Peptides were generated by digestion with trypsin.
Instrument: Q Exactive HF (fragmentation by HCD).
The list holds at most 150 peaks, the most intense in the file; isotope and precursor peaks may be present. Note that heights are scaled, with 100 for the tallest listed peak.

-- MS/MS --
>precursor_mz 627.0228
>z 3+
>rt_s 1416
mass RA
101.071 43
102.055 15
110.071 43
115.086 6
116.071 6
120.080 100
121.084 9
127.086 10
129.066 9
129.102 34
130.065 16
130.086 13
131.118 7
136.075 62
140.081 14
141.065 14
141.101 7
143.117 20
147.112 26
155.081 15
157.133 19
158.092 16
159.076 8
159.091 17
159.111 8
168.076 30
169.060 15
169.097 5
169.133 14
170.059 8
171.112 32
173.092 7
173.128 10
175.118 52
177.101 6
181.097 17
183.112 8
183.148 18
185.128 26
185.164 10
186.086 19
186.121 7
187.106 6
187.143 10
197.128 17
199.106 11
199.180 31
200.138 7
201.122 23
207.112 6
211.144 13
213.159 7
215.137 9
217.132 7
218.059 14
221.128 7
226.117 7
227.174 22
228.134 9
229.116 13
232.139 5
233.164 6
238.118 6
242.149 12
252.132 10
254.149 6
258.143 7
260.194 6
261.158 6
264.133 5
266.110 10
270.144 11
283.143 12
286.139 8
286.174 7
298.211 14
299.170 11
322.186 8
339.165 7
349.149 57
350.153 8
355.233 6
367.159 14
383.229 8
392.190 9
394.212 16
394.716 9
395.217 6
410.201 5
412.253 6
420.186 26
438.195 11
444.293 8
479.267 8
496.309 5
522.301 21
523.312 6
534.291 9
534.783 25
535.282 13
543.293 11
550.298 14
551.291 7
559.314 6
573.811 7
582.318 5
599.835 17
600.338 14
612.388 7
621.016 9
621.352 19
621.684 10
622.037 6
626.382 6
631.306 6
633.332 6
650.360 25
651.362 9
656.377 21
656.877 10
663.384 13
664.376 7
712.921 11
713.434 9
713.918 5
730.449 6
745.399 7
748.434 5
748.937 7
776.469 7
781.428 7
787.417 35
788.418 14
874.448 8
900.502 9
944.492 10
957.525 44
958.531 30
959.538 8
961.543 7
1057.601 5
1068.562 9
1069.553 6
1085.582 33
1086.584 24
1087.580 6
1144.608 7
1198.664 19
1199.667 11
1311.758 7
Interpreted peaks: 175.12: y1; 322.19: y2; 522.30: y4; 650.36: y5; 787.42: y6; 394.21: y6^2; 900.50: y7; 957.53: y8; 479.27: y8^2; 1085.58: y9; 543.29: y9^2; 1198.66: y10; 599.84: y10^2; 1311.76: y11; 656.38: y11^2; 712.92: y12^2; 748.43: y13^2; 186.09: b2; 283.14: b3; 633.33: y5-NH3; 1068.56: y9-NH3; 534.29: y9-H2O^2; 534.78: y9-NH3^2; 168.08: b2-H2O; 169.06: b2-NH3; 266.11: b3-NH3; 367.16: b4-NH3; 438.20: b5-NH3; 550.30: b6-H2O; 663.38: b7-H2O; 776.47: b8-H2O; 961.54: b10-H2O; 101.07: a1; 158.09: a2; 621.02: parent-H2O^3; 621.35: parent-NH3^3; 127.09: internal-GP-CO; 143.12: internal-GL-CO; 155.08: internal-GP; 157.13: internal-AL-CO; 171.11: internal-GL; 173.09: internal-TA; 173.13: internal-SL-CO; 181.10: internal-PT-H2O; 183.11: internal-SL-H2O; 185.13: internal-AL; 199.11: internal-PT; 199.18: internal-LL-CO; 201.12: internal-SL; 227.17: internal-LL; 233.16: internal-LF-CO; 242.15: internal-IQ; 252.13: internal-PTA-H2O; 261.16: internal-LF; 270.14: internal-PTA; 286.17: internal-TAL; 298.21: internal-ALL; 299.17: internal-IQG; 355.23: internal-LIQ; 383.23: internal-PTAL; 412.25: internal-LIQG; 496.31: internal-PTALL; 110.07: Imm-H; 120.08: Imm-F; 121.08: Imm-F+i; 394.72: y6^2+i; 395.22: y6^2+2i; 535.28: y9-NH3^2+i; 600.34: y10^2+i; 621.68: parent-NH3^3+i; 651.36: y5+i; 656.88: y11^2+i; 748.94: y13^2+i; 788.42: y6+i; 958.53: y8+i; 959.54: y8+2i; 1086.58: y9+i; 1087.58: y9+2i; 1199.67: y10+i
Ranked matches: {"QGPTALLIQGLHQSLFR": 0.99}
Elemental formula: C85H139N25O23; Theoretical neutral mass: 1878.0476 Da; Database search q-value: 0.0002; Residues whose order the peaks leave open: Q1-G2, S14-L15